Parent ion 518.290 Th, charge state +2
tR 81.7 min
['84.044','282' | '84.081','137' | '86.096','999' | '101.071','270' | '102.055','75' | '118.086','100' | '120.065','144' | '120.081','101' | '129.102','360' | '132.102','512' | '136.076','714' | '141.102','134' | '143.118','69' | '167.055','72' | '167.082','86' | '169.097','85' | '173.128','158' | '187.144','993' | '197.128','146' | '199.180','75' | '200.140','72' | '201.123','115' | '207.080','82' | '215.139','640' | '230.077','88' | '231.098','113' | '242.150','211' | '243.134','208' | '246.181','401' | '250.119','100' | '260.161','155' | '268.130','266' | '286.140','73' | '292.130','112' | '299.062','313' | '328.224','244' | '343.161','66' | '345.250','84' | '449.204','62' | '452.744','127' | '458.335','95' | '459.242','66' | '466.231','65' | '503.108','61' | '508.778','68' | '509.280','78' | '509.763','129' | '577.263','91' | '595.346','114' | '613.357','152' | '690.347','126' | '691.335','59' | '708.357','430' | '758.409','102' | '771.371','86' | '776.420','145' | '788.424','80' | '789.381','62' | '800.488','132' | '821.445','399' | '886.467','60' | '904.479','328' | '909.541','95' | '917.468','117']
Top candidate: TILPSTYQI
Est. probability: 99%
Modified residues: none; Chemical formula: C48H78N10O15; Explained intensity: 65%; Backbone bonds with an ion: 5 of 8; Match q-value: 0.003; Source protein: Phosphoinositide 3-kinase regulatory subunit 4 (PIK3R4, Q99570); Position in protein: 927-935; Neutral mass: 1034.565 Da; Order not shown by the fragments: T1-I2, P4-T6
Ions assigned: 132.10 y1, 260.16 y2, 708.36 y6, 821.45 y7, 215.14 b2, 328.22 b3, 613.36 b6, 776.42 b7, 904.48 b8, 242.15 y2-H2O, 243.13 y2-NH3, 690.35 y6-H2O, 691.34 y6-NH3, 197.13 b2-H2O, 595.35 b6-H2O, 758.41 b7-H2O, 886.47 b8-H2O, 187.14 a2, 509.28 precursor-H2O^2, 268.13 internal-PST-H2O, 286.14 internal-PST, 292.13 internal-YQ, 449.20 internal-PSTY, 577.26 internal-PSTYQ, 84.04 imm(Q-NH3), 86.10 imm(L/I), 101.07 imm(Q), 136.08 imm(Y)

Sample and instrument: The sample was prepared from Homo sapiens. Sample conditions: run type: fraction series; strain: SK-N-MC expressing HLA-A*02:01; material: cells; health: Ewing sarcoma; treatment: interferon gamma; dose: 100 IU/mL; time: 24 h; extract: HLA class I peptides (bb7.2 immunoprecipitation); fraction: 2. The peptides were measured without protease digestion. Acquired on Orbitrap Fusion with HCD.